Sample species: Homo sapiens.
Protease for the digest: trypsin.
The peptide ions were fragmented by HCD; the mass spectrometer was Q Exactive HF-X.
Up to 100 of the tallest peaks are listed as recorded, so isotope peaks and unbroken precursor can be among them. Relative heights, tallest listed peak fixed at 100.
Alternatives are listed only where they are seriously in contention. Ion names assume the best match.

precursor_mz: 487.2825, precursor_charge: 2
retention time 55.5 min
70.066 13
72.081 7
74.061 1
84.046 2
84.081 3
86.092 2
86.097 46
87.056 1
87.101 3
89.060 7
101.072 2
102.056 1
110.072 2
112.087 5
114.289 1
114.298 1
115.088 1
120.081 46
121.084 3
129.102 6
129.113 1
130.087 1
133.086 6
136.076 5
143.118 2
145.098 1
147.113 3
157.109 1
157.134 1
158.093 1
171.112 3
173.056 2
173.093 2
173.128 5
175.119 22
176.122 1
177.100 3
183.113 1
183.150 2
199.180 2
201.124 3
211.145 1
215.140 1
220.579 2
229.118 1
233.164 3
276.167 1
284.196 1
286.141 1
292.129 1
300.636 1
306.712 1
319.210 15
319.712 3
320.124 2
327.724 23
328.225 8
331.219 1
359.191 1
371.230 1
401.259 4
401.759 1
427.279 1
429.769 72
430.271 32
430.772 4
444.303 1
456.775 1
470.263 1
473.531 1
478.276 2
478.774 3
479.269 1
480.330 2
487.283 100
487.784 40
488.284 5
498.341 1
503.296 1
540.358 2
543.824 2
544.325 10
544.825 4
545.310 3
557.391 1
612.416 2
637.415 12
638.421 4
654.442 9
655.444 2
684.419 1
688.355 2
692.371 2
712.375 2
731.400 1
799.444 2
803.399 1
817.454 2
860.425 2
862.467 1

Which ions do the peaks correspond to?
175.12 (y1), 331.22 (y2), 444.30 (y3), 557.39 (y4), 654.44 (y5), 327.72 (y5²⁺), 401.26 (y6²⁺), 429.77 (y7²⁺), 173.06 (b2), 320.12 (b3), 799.44 (b7), 157.11 (y1-H2O), 158.09 (y1-NH3), 427.28 (y3-NH3), 540.36 (y4-NH3), 637.42 (y5-NH3), 319.21 (y5-NH3²⁺), 292.13 (a3), 478.28 (p-H2O²⁺), 478.77 (p-NH3²⁺), 487.28 (p²⁺), 183.15 (internal PL-CO), 211.15 (internal PL), 480.33 (internal PLLR), 70.07 (P immonium), 86.10 (L/I immonium), 112.09 (R-NH3 immonium), 120.08 (F immonium), 129.11 (R immonium), 87.10 (L/I immonium+i), 121.08 (F immonium+i), 176.12 (y1+i), 319.71 (y5-NH3²⁺+i), 328.23 (y5²⁺+i), 401.76 (y6²⁺+i), 430.27 (y7²⁺+i), 430.77 (y7²⁺+2i), 487.78 (p²⁺+i), 488.28 (p²⁺+2i), 638.42 (y5-NH3+i), 655.44 (y5+i)

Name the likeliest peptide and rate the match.
- DGFPLLRR: 0.99